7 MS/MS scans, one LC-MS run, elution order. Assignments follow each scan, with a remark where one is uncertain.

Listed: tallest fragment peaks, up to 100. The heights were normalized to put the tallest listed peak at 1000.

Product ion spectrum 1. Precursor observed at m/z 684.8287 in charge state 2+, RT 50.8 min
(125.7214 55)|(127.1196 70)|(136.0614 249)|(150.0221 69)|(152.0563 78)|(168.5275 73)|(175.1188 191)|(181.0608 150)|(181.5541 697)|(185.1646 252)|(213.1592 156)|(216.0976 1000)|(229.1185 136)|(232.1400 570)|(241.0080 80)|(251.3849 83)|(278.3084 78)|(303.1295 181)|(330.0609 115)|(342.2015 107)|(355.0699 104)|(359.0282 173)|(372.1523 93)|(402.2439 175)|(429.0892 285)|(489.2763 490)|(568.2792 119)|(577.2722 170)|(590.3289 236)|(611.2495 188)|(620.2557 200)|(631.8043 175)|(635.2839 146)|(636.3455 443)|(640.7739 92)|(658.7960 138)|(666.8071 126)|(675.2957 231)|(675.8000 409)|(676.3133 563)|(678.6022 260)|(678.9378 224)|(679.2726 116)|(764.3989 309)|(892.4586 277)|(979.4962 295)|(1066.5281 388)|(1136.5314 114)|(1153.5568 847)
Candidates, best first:
1) SQSSSQQFSGIGR | confident, 99%
Precursor error: -0.1 ppm
Taxon: Mus musculus
Marked peaks: y1 at 175.12; b2 at 216.10; y2 at 232.14; b3 at 303.13; b4-H2O at 372.15; y4 at 402.24; y5 at 489.28; y11-H2O++ at 568.28; y6 at 636.35; precursor-NH3++ at 676.31; y7 at 764.40; y8 at 892.46; y9 at 979.50; y10 at 1066.53; y11-NH3 at 1136.53; y11 at 1153.56

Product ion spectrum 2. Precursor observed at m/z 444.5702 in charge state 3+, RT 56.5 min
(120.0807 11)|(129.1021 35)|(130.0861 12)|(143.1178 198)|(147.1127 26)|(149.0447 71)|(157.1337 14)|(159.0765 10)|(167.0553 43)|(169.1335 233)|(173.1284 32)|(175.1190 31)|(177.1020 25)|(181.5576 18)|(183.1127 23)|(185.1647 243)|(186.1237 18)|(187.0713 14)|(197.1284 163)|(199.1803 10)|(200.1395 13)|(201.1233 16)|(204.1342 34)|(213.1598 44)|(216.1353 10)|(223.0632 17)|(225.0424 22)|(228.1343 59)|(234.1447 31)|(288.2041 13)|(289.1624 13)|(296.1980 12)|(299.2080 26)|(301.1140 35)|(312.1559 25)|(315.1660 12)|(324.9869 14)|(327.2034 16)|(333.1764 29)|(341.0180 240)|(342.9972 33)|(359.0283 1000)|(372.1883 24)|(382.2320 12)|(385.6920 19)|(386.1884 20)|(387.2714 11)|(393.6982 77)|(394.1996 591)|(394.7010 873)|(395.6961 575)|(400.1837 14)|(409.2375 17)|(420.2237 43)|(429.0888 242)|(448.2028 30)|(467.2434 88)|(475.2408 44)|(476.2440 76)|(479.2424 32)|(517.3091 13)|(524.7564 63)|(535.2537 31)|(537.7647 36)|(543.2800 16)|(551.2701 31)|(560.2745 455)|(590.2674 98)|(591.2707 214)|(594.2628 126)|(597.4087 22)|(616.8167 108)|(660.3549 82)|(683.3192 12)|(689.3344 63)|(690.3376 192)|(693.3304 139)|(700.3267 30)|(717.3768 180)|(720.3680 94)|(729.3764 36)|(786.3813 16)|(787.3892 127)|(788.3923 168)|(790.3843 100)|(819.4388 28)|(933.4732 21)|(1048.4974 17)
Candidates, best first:
1) VIADNVK(cam)DWSK | probable, 85%
Precursor error: +0.5 ppm
Taxon: Mus musculus
Marked peaks: y1-H2O at 129.10; y1-NH3 at 130.09; y1 at 147.11; a2 at 185.16; b2 at 213.16; y2-H2O at 216.14; y2 at 234.14; y3 at 420.22; y7++ at 467.24; y8++ at 524.76; y4 at 535.25; y9-H2O++ at 551.27; y9++ at 560.27; y10++ at 616.82; y5 at 720.37; y6 at 819.44; y7 at 933.47; y8 at 1048.50

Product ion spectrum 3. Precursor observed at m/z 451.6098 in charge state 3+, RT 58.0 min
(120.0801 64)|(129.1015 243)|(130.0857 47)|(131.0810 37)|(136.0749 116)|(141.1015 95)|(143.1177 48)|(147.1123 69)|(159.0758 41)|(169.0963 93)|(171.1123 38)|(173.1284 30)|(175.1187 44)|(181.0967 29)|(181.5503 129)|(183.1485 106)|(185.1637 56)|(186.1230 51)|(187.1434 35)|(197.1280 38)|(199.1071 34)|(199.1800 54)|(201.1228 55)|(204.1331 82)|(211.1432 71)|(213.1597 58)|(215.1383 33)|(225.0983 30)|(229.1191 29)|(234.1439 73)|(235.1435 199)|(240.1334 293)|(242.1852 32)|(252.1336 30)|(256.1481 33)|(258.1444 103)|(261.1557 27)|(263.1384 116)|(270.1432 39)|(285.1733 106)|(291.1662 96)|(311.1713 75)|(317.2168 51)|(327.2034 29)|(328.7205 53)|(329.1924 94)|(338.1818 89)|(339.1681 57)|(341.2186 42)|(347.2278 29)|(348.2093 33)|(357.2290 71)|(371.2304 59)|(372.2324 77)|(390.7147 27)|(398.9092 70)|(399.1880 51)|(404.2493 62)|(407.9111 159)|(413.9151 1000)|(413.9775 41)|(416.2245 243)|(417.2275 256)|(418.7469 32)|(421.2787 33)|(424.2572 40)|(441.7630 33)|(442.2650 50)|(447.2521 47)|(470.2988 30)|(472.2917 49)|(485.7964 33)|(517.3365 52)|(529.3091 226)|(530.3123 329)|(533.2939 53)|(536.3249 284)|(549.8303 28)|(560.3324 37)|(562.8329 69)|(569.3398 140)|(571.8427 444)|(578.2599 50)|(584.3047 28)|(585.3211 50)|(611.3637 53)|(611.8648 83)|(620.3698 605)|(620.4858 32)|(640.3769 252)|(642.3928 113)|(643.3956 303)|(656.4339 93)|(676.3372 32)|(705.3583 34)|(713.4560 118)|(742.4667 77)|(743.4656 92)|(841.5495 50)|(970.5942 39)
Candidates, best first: no peptide assigned

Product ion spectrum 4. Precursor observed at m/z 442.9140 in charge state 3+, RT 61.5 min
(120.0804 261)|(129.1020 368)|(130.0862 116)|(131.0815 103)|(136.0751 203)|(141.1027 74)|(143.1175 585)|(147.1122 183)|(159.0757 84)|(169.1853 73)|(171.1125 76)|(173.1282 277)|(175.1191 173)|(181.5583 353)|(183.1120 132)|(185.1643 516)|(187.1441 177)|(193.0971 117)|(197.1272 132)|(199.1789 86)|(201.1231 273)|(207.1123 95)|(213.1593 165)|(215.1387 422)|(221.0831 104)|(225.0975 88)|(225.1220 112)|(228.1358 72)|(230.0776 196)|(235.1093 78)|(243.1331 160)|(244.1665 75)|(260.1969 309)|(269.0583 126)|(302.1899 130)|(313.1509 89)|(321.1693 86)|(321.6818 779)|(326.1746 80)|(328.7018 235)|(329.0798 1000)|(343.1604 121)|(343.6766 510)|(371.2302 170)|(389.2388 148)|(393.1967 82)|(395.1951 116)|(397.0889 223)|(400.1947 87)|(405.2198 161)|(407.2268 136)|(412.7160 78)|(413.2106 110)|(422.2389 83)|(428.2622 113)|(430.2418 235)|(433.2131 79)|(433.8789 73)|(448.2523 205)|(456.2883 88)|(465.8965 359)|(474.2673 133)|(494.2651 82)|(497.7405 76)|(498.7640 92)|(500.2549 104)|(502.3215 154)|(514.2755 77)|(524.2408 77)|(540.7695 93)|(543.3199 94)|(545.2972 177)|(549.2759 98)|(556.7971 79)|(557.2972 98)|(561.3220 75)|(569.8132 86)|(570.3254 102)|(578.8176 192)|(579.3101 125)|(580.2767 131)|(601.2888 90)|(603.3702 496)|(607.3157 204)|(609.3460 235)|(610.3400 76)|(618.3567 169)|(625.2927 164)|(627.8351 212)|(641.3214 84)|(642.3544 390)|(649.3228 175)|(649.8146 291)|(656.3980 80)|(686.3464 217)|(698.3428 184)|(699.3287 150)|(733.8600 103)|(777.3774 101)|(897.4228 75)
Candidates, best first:
1) LSH(cam)ETVTIELK | unlikely, 35%
2) (cam)-LSHETVTIELK | unlikely, 30%
3) LSHE(cam)TVTIELK | unlikely, 10%
The fragments leave the site open.
Marked peaks, taking the likeliest candidate: y1-H2O at 129.10; y1-NH3 at 130.09; y1 at 147.11; a2 at 173.13; b2-H2O at 183.11; b2 at 201.12; y2 at 260.20; y5++ at 302.19; b5++ at 313.15; y3-H2O at 371.23; y3 at 389.24; y10+++ at 405.22; b7++ at 413.21; y4 at 502.32; b4 at 524.24; y5 at 603.37; y10++ at 607.32; b5 at 625.29

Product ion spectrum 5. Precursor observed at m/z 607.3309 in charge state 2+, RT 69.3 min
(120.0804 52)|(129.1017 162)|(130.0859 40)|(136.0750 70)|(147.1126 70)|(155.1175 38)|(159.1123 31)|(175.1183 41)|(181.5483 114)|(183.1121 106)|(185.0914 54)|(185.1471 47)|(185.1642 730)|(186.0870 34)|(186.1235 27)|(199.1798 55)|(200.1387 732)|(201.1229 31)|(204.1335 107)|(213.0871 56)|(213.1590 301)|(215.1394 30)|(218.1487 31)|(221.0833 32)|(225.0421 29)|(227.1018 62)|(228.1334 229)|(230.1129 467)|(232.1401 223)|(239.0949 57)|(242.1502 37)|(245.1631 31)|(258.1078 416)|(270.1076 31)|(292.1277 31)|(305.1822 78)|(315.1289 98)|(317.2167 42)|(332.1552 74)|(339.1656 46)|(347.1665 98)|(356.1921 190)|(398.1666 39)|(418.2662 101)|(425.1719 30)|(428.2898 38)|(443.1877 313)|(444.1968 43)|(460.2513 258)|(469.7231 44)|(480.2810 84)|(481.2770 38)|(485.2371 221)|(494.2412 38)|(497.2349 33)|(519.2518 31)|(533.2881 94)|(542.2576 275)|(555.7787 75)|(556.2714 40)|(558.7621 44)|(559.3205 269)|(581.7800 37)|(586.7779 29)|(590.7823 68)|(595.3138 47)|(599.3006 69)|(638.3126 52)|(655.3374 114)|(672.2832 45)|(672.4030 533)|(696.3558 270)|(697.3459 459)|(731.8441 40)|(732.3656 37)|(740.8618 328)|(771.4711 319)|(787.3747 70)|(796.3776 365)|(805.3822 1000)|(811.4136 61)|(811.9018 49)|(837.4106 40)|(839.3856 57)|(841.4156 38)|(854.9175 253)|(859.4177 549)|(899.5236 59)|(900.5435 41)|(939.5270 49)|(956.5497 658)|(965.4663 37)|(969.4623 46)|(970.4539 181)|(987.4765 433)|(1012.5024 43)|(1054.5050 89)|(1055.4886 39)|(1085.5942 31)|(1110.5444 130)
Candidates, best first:
1) (cam)-AEGQVLVLDGR | possible, 60%
2) AE(cam)GQVLVLDGR | unlikely, 20%
The fragments leave the site open.
Marked peaks, taking the likeliest candidate: y1 at 175.12; a2 at 230.11; y2 at 232.14; b2 at 258.11; b3 at 315.13; y3 at 347.17; b4 at 443.19; y4 at 460.25; b5 at 542.26; y5 at 559.32; b6-NH3 at 638.31; b6 at 655.34; y6 at 672.40; y7 at 771.47; y8 at 899.52; y9-NH3 at 939.53; y9 at 956.55; y10 at 1085.59

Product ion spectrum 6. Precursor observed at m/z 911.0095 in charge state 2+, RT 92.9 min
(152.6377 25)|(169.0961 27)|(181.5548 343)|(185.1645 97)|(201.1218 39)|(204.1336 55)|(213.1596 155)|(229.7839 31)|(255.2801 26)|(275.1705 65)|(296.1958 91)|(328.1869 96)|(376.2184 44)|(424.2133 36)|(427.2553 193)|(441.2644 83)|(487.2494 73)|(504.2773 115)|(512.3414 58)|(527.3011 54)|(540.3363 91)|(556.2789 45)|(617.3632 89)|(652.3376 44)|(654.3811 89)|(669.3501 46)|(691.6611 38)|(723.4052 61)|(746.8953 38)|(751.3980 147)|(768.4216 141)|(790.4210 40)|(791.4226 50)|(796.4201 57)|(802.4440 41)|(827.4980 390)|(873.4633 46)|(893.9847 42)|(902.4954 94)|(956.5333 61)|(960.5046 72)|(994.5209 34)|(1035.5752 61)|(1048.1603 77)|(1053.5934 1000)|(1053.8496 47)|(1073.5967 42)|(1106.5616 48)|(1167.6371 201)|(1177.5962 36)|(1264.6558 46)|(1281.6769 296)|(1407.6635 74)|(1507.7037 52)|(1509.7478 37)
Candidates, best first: none found

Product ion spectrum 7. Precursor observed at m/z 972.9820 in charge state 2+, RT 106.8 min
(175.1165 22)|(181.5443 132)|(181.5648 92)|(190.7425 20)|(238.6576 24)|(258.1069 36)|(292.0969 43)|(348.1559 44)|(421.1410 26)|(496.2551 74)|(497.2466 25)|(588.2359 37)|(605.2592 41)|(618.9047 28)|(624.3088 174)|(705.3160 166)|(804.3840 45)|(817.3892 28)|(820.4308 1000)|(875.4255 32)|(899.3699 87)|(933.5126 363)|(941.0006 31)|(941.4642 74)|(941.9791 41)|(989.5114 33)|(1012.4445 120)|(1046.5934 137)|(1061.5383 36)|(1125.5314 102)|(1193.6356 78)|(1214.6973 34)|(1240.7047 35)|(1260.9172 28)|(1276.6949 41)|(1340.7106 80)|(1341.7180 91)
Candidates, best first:
1) LAM(diox)QEFM(ox)ILPVGASSFR | probable, 90%
Precursor error: +0.5 ppm
Marked peaks: y1 at 175.12; int. QE at 258.11; int. M(diox)Q at 292.10; b3 at 348.16; int. M(diox)QE at 421.14; y4 at 496.26; b5-NH3 at 588.24; b5 at 605.26; y6 at 624.31; y8 at 820.43; b7 at 899.37; y9 at 933.51; b8 at 1012.44; y10 at 1046.59; b9-CH4SO at 1061.54; b9 at 1125.53; y11 at 1193.64; y12-CH4SO at 1276.69; y12 at 1340.71; y12 isotope at 1341.72

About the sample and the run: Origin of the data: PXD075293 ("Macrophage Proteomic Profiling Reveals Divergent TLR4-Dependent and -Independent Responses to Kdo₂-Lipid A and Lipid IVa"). Organism: Mus musculus. Sample details: strain: immortalized bone-marrow-derived macrophages (iBMDM); material: cells; genotype: wild type; treatment: Pam3CSK4 priming then transfected Kdo2-lipid A (double stimulation); time: 6 h priming then 24 h transfection. The digesting enzyme was trypsin. Acquired on LTQ Orbitrap Elite with HCD.